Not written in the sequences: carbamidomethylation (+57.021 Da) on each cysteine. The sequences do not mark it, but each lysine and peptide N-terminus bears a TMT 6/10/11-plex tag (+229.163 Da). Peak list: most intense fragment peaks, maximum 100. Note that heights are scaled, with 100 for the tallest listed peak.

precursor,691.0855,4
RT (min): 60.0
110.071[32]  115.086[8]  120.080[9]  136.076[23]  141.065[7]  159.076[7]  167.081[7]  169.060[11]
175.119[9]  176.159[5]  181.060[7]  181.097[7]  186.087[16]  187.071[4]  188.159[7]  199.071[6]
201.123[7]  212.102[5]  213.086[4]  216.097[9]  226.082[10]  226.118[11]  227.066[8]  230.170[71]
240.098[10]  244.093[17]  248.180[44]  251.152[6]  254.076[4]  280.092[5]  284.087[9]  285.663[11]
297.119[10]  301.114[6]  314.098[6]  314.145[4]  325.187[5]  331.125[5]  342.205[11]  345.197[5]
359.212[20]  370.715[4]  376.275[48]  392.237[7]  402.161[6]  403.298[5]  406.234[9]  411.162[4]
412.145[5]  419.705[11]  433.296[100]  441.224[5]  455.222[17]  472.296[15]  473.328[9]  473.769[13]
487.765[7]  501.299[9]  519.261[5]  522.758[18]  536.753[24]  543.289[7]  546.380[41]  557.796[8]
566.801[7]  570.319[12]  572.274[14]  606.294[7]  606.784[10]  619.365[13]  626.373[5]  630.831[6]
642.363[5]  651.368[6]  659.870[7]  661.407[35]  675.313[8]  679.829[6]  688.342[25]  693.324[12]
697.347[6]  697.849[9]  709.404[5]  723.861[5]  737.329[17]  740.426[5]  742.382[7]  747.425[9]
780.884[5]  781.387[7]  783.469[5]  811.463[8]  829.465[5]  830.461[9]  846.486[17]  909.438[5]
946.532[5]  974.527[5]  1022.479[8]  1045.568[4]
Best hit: RDS(+79.97)LGAYASQDANEQGQDLGK
Probability: 0.99
PTMs: phosphorylation on S3
Precursor mass error: +0.3 ppm
Intensity explained: 58%
Source protein: 182 kDa tankyrase-1-binding protein (TNKS1BP1, Q9C0C2)
Measured neutral mass: 2760.313 Da
Stretches of unproven order: R1-D2, S3-L4, S9-D11, A12-Q15, G16-Q17
Interpreted peaks: {"y1": 376.28, "y2": 433.30, "y3": 546.38, "y4": 661.41, "y6": 846.49, "b2": 501.30, "b2++": 251.15, "b4": 781.39, "b5++": 419.71, "b6": 909.44, "b6++": 455.22, "b7++": 536.75, "b8++": 572.27, "b11++": 737.33, "y6-NH3": 829.47, "y8-H2O++": 543.29, "b3-H3PO4": 570.32, "b3-H3PO4++": 285.66, "b4-H3PO4++": 342.21, "b5-H3PO4": 740.43, "b5-H3PO4++": 370.72, "b6-H3PO4": 811.46, "b6-H3PO4++": 406.23, "b7-H3PO4": 974.53, "b7-H3PO4++": 487.77, "b8-H3PO4": 1045.57, "b9-H3PO4++": 566.80, "b9-H2O++": 606.78, "b10-H3PO4++": 630.83, "b11-H3PO4++": 688.34, "b12-H3PO4++": 723.86, "b13-H3PO4++": 780.88, "internal AS-H2O": 141.07, "internal AS": 159.08, "internal AN": 186.09, "internal DA": 187.07, "internal SQ": 216.10, "internal QD": 244.09, "internal DAN": 301.11, "internal QGQ": 314.15, "internal SQD": 331.13, "internal ASQD": 402.16, "imm. Y": 136.08, "intact tag": 230.17}

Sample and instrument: The sample is from Homo sapiens. Sample conditions: strain: KKU-213; material: biliary tract cancer cells; extract: IMAC phosphopeptide enrichment. The protease here was trypsin. Spectra from Q Exactive.